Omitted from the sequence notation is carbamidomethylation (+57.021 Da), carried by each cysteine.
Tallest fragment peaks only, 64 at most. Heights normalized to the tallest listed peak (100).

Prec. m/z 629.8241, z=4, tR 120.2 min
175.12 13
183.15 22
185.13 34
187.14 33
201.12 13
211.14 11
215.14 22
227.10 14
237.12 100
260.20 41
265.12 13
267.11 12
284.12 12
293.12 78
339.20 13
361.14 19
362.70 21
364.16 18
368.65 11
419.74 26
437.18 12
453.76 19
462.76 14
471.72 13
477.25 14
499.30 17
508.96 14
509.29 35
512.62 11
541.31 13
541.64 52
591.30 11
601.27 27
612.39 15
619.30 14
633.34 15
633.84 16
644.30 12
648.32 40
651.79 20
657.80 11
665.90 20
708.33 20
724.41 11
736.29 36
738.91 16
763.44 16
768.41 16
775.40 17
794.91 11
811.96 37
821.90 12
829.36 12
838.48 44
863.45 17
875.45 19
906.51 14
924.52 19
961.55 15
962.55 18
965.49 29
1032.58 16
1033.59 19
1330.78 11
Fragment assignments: y2 (260.20) | y5 (591.30) | y6 (648.32) | y8 (875.45) | y14++ (794.91) | y15++ (863.45) | y17++ (965.49) | b2 (215.14) | b13++ (708.33) | a2 (187.14)
Top candidate: ITGSDIGFHSREDIINIGSEDLK
ID confidence: highly likely
Mods: none | Monoisotopic mass: 2515.2554 Da | Share of listed intensity explained: 18% | Backbone bonds with an ion: 9 of 22 | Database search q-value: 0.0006 | Protein: Failed axon connections homolog (faxc-2, Q9NAG5) | Residues: 206-228 | Species: Caenorhabditis elegans

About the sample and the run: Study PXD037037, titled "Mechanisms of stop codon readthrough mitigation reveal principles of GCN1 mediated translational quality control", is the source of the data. Species in the dataset: Caenorhabditis elegans and Homo sapiens. Digestion enzyme: trypsin. Mass spectrometer: Q Exactive HF. Fragmentation method: HCD.